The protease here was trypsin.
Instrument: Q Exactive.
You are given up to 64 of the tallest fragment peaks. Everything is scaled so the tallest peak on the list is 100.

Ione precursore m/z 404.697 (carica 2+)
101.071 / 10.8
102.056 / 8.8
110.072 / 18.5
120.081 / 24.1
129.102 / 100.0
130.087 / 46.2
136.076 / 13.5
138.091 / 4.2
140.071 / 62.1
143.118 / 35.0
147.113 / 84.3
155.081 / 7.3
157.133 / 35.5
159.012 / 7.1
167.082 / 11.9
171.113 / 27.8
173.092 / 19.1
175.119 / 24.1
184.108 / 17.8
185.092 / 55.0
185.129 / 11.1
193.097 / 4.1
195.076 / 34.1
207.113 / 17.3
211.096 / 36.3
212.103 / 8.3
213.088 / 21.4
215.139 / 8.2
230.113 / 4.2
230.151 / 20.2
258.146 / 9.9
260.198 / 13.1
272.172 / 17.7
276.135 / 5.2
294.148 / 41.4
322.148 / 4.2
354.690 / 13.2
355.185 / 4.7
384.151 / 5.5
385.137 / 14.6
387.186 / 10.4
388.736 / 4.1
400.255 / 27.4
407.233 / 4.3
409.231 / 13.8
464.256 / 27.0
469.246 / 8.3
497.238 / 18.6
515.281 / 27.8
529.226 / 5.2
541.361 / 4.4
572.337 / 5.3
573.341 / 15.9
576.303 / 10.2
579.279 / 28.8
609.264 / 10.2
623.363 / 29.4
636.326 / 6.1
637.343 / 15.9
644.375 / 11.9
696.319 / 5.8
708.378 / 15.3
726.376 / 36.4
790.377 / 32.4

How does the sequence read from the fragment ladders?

The uncharged mass of the precursor at m/z 404.697 (2+) is 807.379 Da.

We read the y series from the C-terminus, starting from water plus a proton (19.018):
y1 147.113: +128.095 = K
y2 294.148: +147.035 = M(+15.99)
y3 407.233: +113.085 = L/I
y4 464.256: +57.023 = G
y5 579.279: +115.023 = D
Intact peptide (MH+) less the final y ion: 229.11 = a gap, perhaps Q + T

Partial sequence: <229.11>DGLM[Oxidation]K. Mass does not tell L from I, so L stands for either.

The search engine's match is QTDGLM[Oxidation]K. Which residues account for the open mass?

229.11 = QT (calculated 229.106)
Its calculated mass is 807.380 Da, and the precursor gives 807.379.

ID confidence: 99%
Matched peaks:
101.071,a1
129.102,y1-H2O
130.087,y1-NH3
147.113,y1
212.103,b2-H2O
213.088,b2-NH3
230.113,b2
230.151,y2-CH4SO
276.135,y2-H2O
294.148,y2
384.151,b4-H2O
385.137,b4-NH3
387.186,internal-TDGL
400.255,y4-CH4SO
407.233,y3
464.256,y4
497.238,b5-H2O
515.281,y5-CH4SO
579.279,y5